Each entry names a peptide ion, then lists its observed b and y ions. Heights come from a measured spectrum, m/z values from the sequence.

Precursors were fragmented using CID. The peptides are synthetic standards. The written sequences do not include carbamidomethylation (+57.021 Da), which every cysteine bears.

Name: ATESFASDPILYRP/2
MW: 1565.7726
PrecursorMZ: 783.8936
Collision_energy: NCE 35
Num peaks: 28
272.172 18 y2
302.135 1 b3
389.167 2 b4
435.235 14 y3
437.245 1 y7^2
516.280 1 y9^2
536.235 4 b5
548.319 21 y4
607.272 8 b6
633.330 2 y11^2
661.403 6 y5
694.304 8 b7
697.851 4 y12^2
726.362 100 b13^2
748.375 3 y13^2
758.456 30 y6
809.331 14 b8
873.483 17 y7
906.384 1 b9
960.515 29 y8
1019.468 15 b10
1031.552 31 y9
1132.552 12 b11
1178.620 5 y10
1265.652 4 y11
1295.615 28 b12
1394.695 1 y12
1451.717 5 b13

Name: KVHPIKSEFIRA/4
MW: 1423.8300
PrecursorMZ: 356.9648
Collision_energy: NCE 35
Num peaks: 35
114.589 1 b2^2
122.415 1 b3^3
180.124 1 y3^2
183.118 15 b3^2
192.460 1 b5^3
228.171 2 b2
231.645 1 b4^2
235.159 1 b6^3
246.156 20 y2
253.658 14 y4^2
264.169 3 b7^3
288.187 5 b5^2
307.184 2 b8^3
354.210 1 y9^3
356.206 1 b9^3
359.240 36 y3
361.695 1 y6^2
365.230 20 b3
399.896 6 y10^3
432.919 42 y11^3
460.272 1 b8^2
462.282 1 b4
482.285 36 y8^2
506.309 45 y4
530.811 100 y9^2
575.366 1 b5
590.348 1 b10^2
599.341 1 y10^2
635.351 3 y5
668.398 1 b11^2
703.461 1 b6
722.383 15 y6
790.493 1 b7
850.478 1 y7
963.562 1 y8

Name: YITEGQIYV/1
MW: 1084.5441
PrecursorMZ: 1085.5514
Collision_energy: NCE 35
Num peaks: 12
378.202 1 b3
394.234 1 y3
507.245 4 b4
522.292 2 y4
564.266 2 b5
579.314 5 y5
692.325 34 b6
708.356 6 y6
805.409 100 b7
809.404 16 y7
922.488 1 y8
968.472 61 b8

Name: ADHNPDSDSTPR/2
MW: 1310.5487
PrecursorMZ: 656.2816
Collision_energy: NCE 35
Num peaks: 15
272.172 6 y2
324.130 9 b3
331.659 1 y6^2
373.219 2 y3
438.173 53 b4
460.251 22 y4
563.250 55 y10^2
620.763 4 y11^2
650.253 3 b6
662.310 12 y6
852.312 12 b8
874.390 100 y8
939.344 1 b9
988.433 29 y9
1040.392 4 b10

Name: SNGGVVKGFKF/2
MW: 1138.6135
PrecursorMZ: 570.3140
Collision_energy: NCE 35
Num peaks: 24
166.086 10 y1
202.082 6 b2
259.104 3 b3
294.181 10 y2
316.125 2 b4
350.193 4 b8^2
363.221 1 y6^2
415.194 10 b5
441.250 9 y3
441.266 9 y8^2
469.777 48 y9^2
487.775 100 b10^2
498.271 23 y4
514.262 15 b6
626.366 14 y5
642.357 4 b7
699.378 6 b8
725.434 31 y6
824.503 7 y7
846.447 33 b9
881.524 7 y8
938.546 17 y9
974.542 60 b10
1052.589 1 y10

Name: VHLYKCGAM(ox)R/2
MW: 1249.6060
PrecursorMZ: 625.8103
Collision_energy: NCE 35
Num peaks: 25
175.119 1 y1
237.135 68 b2
305.625 1 y5^2
322.154 2 y2
350.219 70 b3
369.673 2 y6^2
393.191 3 y3
401.207 1 b6^2
429.718 1 b7^2
450.213 12 y4
451.205 4 y7^2
465.237 1 b8^2
507.747 35 y8^2
513.282 23 b4
538.754 1 b9^2
576.276 77 y9^2
610.244 45 y5
641.377 9 b5
738.339 33 y6
801.408 5 b6
858.429 2 b7
901.402 73 y7
929.466 2 b8
1014.486 100 y8
1076.502 5 b9

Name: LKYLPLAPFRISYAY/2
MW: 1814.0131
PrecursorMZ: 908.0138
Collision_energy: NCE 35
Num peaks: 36
253.118 1 y2
400.257 1 b7^2
405.250 11 b3
416.182 1 y3
448.784 1 b8^2
460.237 1 y7^2
503.214 1 y4
508.764 1 y8^2
518.334 19 b4
522.318 1 b9^2
600.369 1 b10^2
600.824 1 y10^2
615.386 2 b5
616.298 1 y5
705.893 1 y12^2
728.471 4 b6
781.958 8 b13^2
787.424 1 y13^2
799.508 16 b7
817.477 12 b14^2
851.472 1 y14^2
896.560 1 b8
919.467 1 y7
1016.520 45 y8
1043.629 1 b9
1087.557 16 y9
1199.730 1 b10
1200.641 6 y10
1297.694 100 y11
1312.814 3 b11
1399.846 2 b12
1410.778 11 y12
1562.909 1 b13
1573.841 13 y13
1633.946 1 b14
1701.936 1 y14

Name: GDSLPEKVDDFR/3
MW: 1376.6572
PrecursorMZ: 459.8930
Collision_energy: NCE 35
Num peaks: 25
173.056 5 b2
175.119 1 y1
219.111 1 y3^2
260.088 3 b3
276.624 1 y4^2
322.187 7 y2
326.158 1 y5^2
373.172 10 b4
413.719 2 b8^2
437.214 4 y3
454.727 4 y7^2
470.225 1 b5
471.232 1 b9^2
503.254 100 y8^2
528.746 2 b10^2
552.241 6 y4
559.796 8 y9^2
599.267 1 b6
603.312 30 y10^2
651.310 1 y5
727.362 1 b7
826.430 1 b8
908.447 1 y7
941.457 1 b9
1005.500 1 y8

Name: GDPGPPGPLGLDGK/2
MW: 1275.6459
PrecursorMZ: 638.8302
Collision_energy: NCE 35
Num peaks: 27
204.134 1 y2
270.108 1 b3
319.161 1 y3
327.130 1 b4
424.183 1 b5
427.243 1 y9^2
432.245 1 y4
475.769 12 y10^2
489.267 1 y5
504.280 1 y11^2
521.235 1 b6
552.806 100 y12^2
578.257 1 b7
602.351 1 y6
610.320 1 y13^2
675.310 1 b8
699.404 1 y7
756.425 1 y8
788.394 1 b9
845.415 1 b10
853.478 2 y9
950.531 4 y10
958.499 1 b11
1007.552 1 y11
1073.526 2 b12
1104.605 1 y12
1130.548 1 b13

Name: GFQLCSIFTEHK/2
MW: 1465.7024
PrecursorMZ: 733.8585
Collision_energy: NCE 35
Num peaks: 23
284.172 2 y2
333.156 6 b3
413.214 1 y3
431.227 1 y7^2
446.240 4 b4
511.242 1 y8^2
514.262 7 y4
567.784 2 y9^2
606.270 2 b5
631.814 8 y10^2
661.330 13 y5
705.348 100 y11^2
774.414 4 y6
806.387 2 b7
861.446 12 y7
953.455 3 b8
1021.477 25 y8
1054.503 1 b9
1134.561 14 y9
1183.545 1 b10
1262.620 1 y10
1320.604 4 b11
1409.688 1 y11

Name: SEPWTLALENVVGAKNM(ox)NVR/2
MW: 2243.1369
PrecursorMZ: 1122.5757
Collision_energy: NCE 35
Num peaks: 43
388.230 2 y3
500.214 1 b4
535.266 3 y4
552.303 2 y10^2
601.262 3 b5
609.325 3 y11^2
649.309 17 y5
673.846 1 y12^2
714.346 7 b6
730.388 1 y13^2
765.906 5 y14^2
777.404 18 y6
785.383 10 b7
798.425 1 b15^2
822.448 7 y15^2
848.441 14 y7
855.446 6 b16^2
872.972 6 y16^2
898.467 6 b8
905.462 62 y8
966.012 2 y17^2
1004.531 45 y9
1014.538 100 y18^2
1027.510 8 b9
1035.520 6 b19^2
1079.060 9 y19^2
1103.599 14 y10
1141.552 3 b10
1217.642 39 y11
1240.621 17 b11
1339.689 10 b12
1346.685 38 y12
1396.711 15 b13
1459.769 23 y13
1467.748 12 b14
1530.806 28 y14
1595.843 3 b15
1643.890 7 y15
1709.886 3 b16
1744.937 3 y16
1856.921 1 b17
1931.017 1 y17
1970.964 1 b18